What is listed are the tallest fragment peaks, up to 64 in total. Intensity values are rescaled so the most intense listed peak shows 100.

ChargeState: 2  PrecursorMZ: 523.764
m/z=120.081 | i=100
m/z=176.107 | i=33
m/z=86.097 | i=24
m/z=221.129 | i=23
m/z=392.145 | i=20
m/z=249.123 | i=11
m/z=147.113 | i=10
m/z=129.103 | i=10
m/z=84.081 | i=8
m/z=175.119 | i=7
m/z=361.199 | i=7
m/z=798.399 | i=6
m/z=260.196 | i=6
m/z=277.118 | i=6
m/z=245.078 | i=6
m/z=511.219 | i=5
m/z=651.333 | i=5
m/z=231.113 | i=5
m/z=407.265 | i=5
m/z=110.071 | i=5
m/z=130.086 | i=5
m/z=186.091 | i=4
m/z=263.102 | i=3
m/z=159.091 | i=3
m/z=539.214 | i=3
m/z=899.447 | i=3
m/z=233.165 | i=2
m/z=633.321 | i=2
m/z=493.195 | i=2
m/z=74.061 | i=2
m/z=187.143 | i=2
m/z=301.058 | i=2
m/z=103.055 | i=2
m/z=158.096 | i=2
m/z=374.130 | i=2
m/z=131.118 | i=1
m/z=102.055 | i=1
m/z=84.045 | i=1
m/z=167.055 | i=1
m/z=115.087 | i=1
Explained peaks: 147.113 = y1 +K, 260.196 = y2 +I, 407.265 = y3 +F, 651.333 = y5 +ED, 798.399 = y6 +F, 899.447 = y7 +T, 249.123 = b2 +FT, 129.103 = y1-H2O, 130.086 = y1-NH3, 633.321 = y5-H2O, 231.113 = b2-H2O, 221.129 = a2, 245.078 = ED internal, 263.102 = DF internal, 277.118 = FE internal, 392.145 = FED internal, 493.195 = TFED internal, 539.214 = FEDF internal, 74.061 = imm. T, 84.045 = imm. E-H2O, 84.081 = imm. K-NH3, 86.097 = imm. L/I, 102.055 = imm. E, 120.081 = imm. F
Call: FTFEDFIK [99%]
Modifications: none
Chemical formula: C52H71N9O14
Bonds covered: 6 of 7
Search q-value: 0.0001
Stretches of unproven order: E4-D5

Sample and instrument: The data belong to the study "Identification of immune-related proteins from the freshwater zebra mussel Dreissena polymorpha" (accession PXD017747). Sample from Dreissena polymorpha. Digestion of the proteins employed trypsin. Source instrument: Q Exactive HF.